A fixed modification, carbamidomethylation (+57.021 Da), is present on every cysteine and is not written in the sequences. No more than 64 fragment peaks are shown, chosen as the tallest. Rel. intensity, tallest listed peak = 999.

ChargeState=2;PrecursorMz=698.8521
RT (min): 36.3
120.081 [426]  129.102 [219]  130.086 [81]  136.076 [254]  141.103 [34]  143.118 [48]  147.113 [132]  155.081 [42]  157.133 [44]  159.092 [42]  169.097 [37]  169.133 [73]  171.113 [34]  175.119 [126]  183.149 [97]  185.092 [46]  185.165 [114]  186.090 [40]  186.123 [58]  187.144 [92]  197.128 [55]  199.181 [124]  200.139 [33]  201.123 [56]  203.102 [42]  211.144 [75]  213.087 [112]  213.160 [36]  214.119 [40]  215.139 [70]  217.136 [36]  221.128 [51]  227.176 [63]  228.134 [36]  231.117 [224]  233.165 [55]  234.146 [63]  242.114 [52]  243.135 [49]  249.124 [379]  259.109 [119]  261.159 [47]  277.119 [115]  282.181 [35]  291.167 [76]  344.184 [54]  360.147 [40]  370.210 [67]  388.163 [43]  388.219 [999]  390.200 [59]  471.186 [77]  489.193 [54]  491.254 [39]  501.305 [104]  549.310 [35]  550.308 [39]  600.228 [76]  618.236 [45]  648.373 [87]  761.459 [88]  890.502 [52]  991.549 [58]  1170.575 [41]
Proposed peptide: EFETELFIPGSK
Certainty: 99%
Modified residues: none; Theoretical neutral mass: 1395.6922 Da; Precursor error: -1.8 ppm; Backbone bonds with an ion: 10 of 11; Precursor neutral mass: 1395.690 Da
Identified fragments: 388.22 y4, 120.08 imm. F, 249.12 a2, 129.10 y1-H2O, 147.11 y1, 259.11 b2-H2O, 277.12 b2, 501.31 y5, 183.15 int. IP-CO, 761.46 y7, 648.37 y6, 130.09 y1-NH3, 291.17 y3, 211.14 int. IP, 215.14 int. EL-CO, 370.21 y4-H2O, 234.15 y2, 991.55 y9, 233.17 int. LF-CO, 344.18 int. TEL, 242.11 int. PGS, 890.50 y8, 243.14 int. EL, 261.16 int. LF, 155.08 int. PG, 491.25 int. TELF

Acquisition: Peptides were produced with trypsin as the protease. Acquired on Q Exactive HF with HCD.